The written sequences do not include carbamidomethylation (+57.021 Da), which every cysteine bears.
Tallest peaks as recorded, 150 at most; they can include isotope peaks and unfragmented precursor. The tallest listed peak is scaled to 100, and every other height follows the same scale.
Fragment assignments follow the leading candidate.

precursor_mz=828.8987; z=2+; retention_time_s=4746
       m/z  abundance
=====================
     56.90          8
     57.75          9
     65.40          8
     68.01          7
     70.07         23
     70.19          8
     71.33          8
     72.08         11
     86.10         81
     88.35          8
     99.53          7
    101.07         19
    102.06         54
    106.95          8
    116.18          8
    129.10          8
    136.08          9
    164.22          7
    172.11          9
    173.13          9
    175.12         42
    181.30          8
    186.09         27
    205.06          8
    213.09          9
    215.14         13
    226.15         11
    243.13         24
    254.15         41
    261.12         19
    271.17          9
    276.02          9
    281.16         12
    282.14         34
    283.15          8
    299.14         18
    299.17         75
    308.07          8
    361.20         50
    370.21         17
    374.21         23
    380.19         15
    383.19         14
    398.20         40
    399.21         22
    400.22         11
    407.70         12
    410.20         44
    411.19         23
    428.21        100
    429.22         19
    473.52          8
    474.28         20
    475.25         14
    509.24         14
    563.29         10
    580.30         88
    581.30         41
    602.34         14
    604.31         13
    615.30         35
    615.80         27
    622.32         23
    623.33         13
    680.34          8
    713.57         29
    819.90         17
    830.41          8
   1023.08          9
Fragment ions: y1 +R at 175.12; y2 +W at 361.20; y3 +I at 474.28; y4 +Q at 602.34; y10^2+ at 615.30; b2 +QG at 186.09; b3 +L at 299.17; b4 +E at 428.21; b3-H2O at 281.16; b3-NH3 at 282.14; b4-H2O at 410.20; b4-NH3 at 411.19; a1 at 101.07; a3 at 271.17; a4 at 400.22; parent-H2O^2+ at 819.90; PD internal at 213.09; LE-CO internal at 215.14; LE internal at 243.13; QQI internal at 370.21; imm P at 70.07; imm L/I at 86.10; imm E at 102.06; b3-NH3 M+1 at 283.15; b4 M+1 at 429.22; y10^2+ M+1 at 615.80
First choice: QGLEPDSEAQQIWR
Posterior probability: 0.99
Calculated mass: 1655.7903 Da
Precursor error: -4.5 ppm
Explained intensity: 55%
Bonds covered: 7 of 13
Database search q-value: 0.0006
Organism: Cryptococcus neoformans
Measured neutral mass: 1655.783 Da

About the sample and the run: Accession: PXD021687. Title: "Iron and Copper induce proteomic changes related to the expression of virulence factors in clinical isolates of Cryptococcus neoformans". This sample is of Cryptococcus neoformans VNI origin. Conditions of this sample: strain: clinical isolate 2807 (VNI); material: cytoplasmic protein extract of yeast cells; medium: minimal medium. Proteins were digested with trypsin. Spectra from Q Exactive HF.